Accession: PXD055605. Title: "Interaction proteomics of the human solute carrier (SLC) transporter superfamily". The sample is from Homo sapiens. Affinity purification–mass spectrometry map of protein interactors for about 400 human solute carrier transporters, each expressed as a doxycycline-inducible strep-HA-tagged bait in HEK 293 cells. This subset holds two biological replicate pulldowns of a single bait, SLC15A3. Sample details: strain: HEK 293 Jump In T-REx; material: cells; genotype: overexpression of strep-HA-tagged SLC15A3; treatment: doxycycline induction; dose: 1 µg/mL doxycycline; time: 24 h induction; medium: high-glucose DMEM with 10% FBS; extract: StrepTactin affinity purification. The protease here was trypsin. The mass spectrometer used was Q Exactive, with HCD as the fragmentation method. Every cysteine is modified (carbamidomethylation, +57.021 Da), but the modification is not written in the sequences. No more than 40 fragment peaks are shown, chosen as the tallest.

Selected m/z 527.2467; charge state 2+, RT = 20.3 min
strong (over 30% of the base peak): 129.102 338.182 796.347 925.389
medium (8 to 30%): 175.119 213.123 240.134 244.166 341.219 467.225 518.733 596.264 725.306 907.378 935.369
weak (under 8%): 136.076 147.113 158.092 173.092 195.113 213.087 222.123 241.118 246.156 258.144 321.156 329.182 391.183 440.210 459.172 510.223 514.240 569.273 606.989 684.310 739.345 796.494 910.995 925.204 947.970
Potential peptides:
1. KEAEEEYR (0.99)
Chemical formula: C44H68N12O18
Intensity explained: 69%
Bonds covered: 7 of 7
From protein: Putative RNA-binding protein Luc7-like 1 (LUC7L, Q9NQ29)
Residues: 167-174
Neutral mass: 1052.479 Da
Annotated peaks:
925.39,y_7+
796.35,y_6+
338.18,y_2+
596.26,y_4+
518.73,prec-NH3++
725.31,y_5+
240.13,b_2-H2O+
175.12,y_1+
907.38,y_7-H2O+
467.23,y_3+
258.14,b_2+
321.16,y_2-NH3+
158.09,y_1-NH3+
241.12,b_2-NH3+
136.08,immonium Y
440.21,b_4-H2O+
329.18,b_3+
459.17,internal EAEE